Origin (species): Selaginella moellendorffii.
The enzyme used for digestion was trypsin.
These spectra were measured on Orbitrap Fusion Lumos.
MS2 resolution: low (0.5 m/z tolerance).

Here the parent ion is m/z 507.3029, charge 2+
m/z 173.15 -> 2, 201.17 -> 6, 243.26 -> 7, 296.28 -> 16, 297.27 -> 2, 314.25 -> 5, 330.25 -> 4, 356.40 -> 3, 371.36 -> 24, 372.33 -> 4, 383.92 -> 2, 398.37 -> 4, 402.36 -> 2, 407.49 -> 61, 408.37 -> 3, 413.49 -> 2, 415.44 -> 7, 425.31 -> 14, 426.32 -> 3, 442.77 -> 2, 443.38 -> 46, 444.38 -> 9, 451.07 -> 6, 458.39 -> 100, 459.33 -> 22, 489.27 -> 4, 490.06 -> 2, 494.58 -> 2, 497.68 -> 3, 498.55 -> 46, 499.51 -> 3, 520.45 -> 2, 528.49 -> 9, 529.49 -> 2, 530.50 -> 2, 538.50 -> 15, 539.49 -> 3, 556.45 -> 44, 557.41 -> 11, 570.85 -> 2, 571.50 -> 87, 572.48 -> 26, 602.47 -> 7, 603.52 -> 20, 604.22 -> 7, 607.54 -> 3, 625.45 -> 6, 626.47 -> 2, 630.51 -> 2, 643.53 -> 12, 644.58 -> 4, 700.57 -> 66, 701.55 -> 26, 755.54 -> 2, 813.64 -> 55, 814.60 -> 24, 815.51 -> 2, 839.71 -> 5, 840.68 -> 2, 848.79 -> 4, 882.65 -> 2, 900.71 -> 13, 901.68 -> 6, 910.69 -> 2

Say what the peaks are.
{"b(2)+": 201.17, "b(3)-H2O+": 296.28, "b(3)+": 314.25, "y(3)+": 371.36, "y(3)+ isotope": 372.33, "y(7)++": 407.49, "b(4)-H2O+": 425.31, "b(4)-H2O+ isotope": 426.32, "b(4)+": 443.38, "b(4)+ isotope": 444.38, "y(8)++": 451.07, "y(4)+": 458.39, "y(4)+ isotope": 459.33, "p-H2O++": 498.55, "a(5)+": 528.49, "b(5)-H2O+": 538.50, "b(5)-H2O+ isotope": 539.49, "b(5)+": 556.45, "b(5)+ isotope": 557.41, "y(5)+": 571.50, "y(5)+ isotope": 572.48, "b(6)-H2O+": 625.45, "b(6)+": 643.53, "b(6)+ isotope": 644.58, "y(6)+": 700.57, "y(6)+ isotope": 701.55, "y(7)+": 813.64, "y(7)+ isotope": 814.60, "b(8)+": 839.71, "b(8)+ isotope": 840.68, "y(8)-H2O+": 882.65, "y(8)+": 900.71, "y(8)+ isotope": 901.68}

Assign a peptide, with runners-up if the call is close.
LSLEISPVR
Assignment confidence: confident
Competing matches: none close